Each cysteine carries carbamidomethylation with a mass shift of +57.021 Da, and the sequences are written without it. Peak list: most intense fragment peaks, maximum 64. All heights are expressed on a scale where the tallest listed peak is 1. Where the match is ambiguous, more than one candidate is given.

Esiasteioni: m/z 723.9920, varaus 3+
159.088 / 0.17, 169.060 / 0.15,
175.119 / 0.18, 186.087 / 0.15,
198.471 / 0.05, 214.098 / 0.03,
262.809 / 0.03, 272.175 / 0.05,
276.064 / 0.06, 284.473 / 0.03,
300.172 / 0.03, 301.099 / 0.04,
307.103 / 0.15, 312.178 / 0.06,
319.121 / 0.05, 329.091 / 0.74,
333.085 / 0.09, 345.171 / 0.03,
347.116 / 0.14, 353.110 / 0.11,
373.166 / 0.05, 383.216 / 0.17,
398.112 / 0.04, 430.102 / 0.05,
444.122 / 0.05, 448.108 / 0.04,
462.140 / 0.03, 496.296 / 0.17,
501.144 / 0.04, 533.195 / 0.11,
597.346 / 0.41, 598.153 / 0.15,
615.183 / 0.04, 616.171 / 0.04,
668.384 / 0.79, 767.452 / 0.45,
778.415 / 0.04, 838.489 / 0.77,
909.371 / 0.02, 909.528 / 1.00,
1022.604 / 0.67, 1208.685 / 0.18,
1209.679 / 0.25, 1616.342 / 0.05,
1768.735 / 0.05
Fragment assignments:
- b2, 169.06
- y1, 175.12
- internal-WL-CO, 272.18
- internal-CD, 276.06
- internal-WL, 300.17
- a3, 301.10
- y2, 312.18
- internal-CW-CO, 319.12
- b3, 329.09
- internal-GCD, 333.09
- internal-WW-CO, 345.17
- internal-CW, 347.12
- internal-WW, 373.17
- y3, 383.22
- b4, 444.12
- y4, 496.30
- b5, 501.14
- internal-CWW, 533.20
- y5, 597.35
- b6-H2O, 598.15
- b6, 616.17
- y6, 668.38
- y7, 767.45
- y8, 838.49
- y9, 909.53
- y10, 1022.60
- y11, 1208.69
- y11 isotope, 1209.68
Best match: (-17.03)-QGCDGDCWWLAAVATIAHR
Chance of being right: 99%
Next best: none close
Error: +1.0 ppm
Explained intensity: 87%
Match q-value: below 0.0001
Protein: Calpain catalytic domain-containing protein (SMACR_04079, A0A8S8ZMG9)
Position in protein: 209-227
Residues the ladder does not order: Q1-G2, C7-W8

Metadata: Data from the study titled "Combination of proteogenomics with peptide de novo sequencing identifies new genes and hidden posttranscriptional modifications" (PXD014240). The sample under study is from Sordaria macrospora. Sample conditions: strain: R19027 (wild type); genotype: wild type; genome: PRJNA391581; material: mycelium; time: 7 days; medium: BMM liquid medium; method: trypsin digestion, pH 8. Protein digestion was performed with trypsin.